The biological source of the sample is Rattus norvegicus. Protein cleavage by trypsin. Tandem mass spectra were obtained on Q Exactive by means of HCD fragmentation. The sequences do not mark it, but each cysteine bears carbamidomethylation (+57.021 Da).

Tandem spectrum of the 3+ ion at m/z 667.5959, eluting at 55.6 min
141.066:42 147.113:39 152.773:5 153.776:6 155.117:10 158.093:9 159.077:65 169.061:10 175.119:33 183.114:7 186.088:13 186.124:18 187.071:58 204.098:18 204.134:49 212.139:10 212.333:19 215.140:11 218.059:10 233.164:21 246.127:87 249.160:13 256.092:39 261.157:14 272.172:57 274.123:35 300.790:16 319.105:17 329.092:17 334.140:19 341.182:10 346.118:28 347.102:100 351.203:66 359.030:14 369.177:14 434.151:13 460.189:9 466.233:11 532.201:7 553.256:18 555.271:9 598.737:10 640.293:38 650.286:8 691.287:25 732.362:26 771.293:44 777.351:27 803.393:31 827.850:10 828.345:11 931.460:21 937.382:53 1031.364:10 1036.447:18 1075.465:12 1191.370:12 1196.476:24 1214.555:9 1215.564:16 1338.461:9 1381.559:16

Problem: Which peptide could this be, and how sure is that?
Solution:
- GECLCGQCVCHSSDFGK	0.99

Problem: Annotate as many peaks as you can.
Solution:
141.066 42 unassigned
147.113 39 y1
152.773 5 unassigned
153.776 6 unassigned
155.117 10 unassigned
158.093 9 int. GQ-CO
159.077 65 a2
169.061 10 b2-H2O
175.119 33 unassigned
183.114 7 unassigned
186.088 13 int. GQ
186.124 18 y2-H2O
187.071 58 b2
204.098 18 unassigned
204.134 49 y2
212.139 10 unassigned
212.333 19 unassigned
215.140 11 unassigned
218.059 10 int. CG
233.164 21 unassigned
246.127 87 int. CL-CO
249.160 13 unassigned
256.092 39 unassigned
261.157 14 unassigned
272.172 57 unassigned
274.123 35 int. CL
300.790 16 unassigned
319.105 17 a3
329.092 17 b3-H2O
334.140 19 unassigned
341.182 10 unassigned
346.118 28 int. CGQ
347.102 100 b3
351.203 66 y3
359.030 14 unassigned
369.177 14 unassigned
434.151 13 int. CLC
460.189 9 b4
466.233 11 y4
532.201 7 unassigned
553.256 18 y5
555.271 9 unassigned
598.737 10 y10^2+
640.293 38 y6
650.286 8 unassigned
691.287 25 y12^2+
732.362 26 unassigned
771.293 44 y13^2+
777.351 27 y7
803.393 31 unassigned
827.850 10 y14^2+
828.345 11 y14^2+ isotope
931.460 21 unassigned
937.382 53 y8
1031.364 10 unassigned
1036.447 18 y9
1075.465 12 unassigned
1191.370 12 unassigned
1196.476 24 y10
1214.555 9 unassigned
1215.564 16 unassigned
1338.461 9 unassigned
1381.559 16 y12

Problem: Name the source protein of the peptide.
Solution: Integrin beta-3 (Itgb3, Q8R2H2), residues 524 to 540.

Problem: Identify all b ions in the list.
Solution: b2, b3 and b4.

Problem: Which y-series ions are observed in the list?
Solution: y1, y2, y3, y4, y5, y6, y7, y8, y9, y10, y12, y13 and y14.